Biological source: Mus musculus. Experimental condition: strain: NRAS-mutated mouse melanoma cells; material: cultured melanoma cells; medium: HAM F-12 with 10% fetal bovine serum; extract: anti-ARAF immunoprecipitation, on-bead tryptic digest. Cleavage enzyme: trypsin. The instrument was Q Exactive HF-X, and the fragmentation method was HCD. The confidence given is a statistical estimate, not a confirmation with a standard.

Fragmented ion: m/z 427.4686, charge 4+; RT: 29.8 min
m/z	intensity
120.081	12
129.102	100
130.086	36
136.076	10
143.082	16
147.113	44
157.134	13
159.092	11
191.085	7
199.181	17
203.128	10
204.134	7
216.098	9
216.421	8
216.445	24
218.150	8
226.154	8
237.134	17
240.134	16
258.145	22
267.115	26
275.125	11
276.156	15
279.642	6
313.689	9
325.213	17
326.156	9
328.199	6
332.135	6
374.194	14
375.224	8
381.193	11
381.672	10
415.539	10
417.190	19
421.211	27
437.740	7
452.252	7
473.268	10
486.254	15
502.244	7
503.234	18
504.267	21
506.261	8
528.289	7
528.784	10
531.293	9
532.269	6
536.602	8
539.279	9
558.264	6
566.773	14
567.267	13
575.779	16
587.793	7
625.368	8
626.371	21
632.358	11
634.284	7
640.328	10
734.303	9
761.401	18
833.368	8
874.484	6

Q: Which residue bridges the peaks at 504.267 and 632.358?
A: Spacing 128.091 -> lysine (K), residue mass 128.095.

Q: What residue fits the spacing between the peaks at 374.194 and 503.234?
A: Between the peaks lies a gap of 129.040, matching glutamate (E), for which the residue mass is 129.043.

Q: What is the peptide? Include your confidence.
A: VHHEMQALEKEVEK
Probability: 99%
Alternatives: nothing close

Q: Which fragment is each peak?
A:
ion	m/z
y1-18	129.102
y1	147.113
y1-17	130.086
y2-18	258.145
y4	504.267
b7^2	417.190
b4	503.234
y6	761.401
b2	237.134
y4-18	486.254
y2	276.156
b3	374.194
y5	632.358
b6^2	381.672
y9-17^2	528.784
y8^2	473.268
y3	375.224
b7	833.368
y13^3	536.602
y9-18^2	528.289
b5	634.284
y7^2	437.740
y7	874.484

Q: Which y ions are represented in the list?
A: y1, y2, y3, y4, y5, y6, y7, y8 and y13.

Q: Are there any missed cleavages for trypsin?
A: 1, after K10.

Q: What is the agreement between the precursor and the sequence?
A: The expected m/z is 427.4687, making the error -0.3 ppm.